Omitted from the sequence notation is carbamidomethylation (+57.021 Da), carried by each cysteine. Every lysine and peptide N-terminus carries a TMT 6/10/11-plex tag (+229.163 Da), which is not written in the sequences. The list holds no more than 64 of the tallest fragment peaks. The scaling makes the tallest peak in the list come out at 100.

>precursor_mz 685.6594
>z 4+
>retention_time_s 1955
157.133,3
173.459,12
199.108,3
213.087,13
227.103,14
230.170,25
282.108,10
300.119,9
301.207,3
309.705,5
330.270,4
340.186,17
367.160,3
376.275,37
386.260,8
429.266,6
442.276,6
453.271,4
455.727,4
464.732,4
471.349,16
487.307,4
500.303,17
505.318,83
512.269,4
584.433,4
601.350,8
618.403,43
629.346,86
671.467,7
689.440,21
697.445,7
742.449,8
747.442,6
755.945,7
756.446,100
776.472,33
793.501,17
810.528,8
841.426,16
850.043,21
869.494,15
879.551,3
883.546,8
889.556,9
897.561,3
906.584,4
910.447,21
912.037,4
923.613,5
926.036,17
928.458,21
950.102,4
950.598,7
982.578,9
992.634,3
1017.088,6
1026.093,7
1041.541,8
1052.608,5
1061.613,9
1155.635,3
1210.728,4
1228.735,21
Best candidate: AAGAEPDSILKPELLSAIEK - 99%
Calculated monoisotopic mass: 2738.6038 Da; Precursor mass error: +1.7 ppm; Intensity explained: 90%; Backbone bonds with an ion: 16 of 19; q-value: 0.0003; Protein: UBX domain-containing protein 6 (UBXN6, Q9BZV1); Position in protein: 420-439; Neutral mass: 2738.608 Da
Interpreted peaks:
mz,ion
756.446,b11++
629.346,b5+
505.318,y2+
618.403,y3+
376.275,y1+
776.472,y5+
230.170,cleaved tag
928.458,b8+
910.447,b8-H2O+
850.043,y11++
1228.735,y9+
689.440,y4+
340.186,int. PEL
500.303,b4+
926.036,b14++
793.501,y10++
471.349,int. LK
841.426,b7+
869.494,b13++
227.103,int. EP
213.087,int. PD
282.108,int. PDS-H2O
982.578,b15++
1061.613,b17++
889.556,y6+
300.119,int. PDS
601.350,a5+
1041.541,b9+
883.546,int. PDSILK
1026.093,b16++
697.445,int. LKPE
950.598,y13++ isotope
671.467,int. SILK
1017.088,b16-H2O++
747.442,y16+++
429.266,b3+
1052.608,b17-H2O++
309.705,y3++
487.307,y2-H2O+
950.102,y13++
453.271,int. PELL
906.584,y12++
584.433,int. ILK
1210.728,y9-H2O+
199.108,int. EP-CO
301.207,b1+

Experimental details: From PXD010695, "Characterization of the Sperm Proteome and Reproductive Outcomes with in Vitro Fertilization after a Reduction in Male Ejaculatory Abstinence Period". The sample was taken from Homo sapiens. Recorded for this sample: material: sperm from semen; clinical group: normal. Proteins were subjected to digestion with trypsin. Spectra from Orbitrap Fusion, fragmentation method HCD.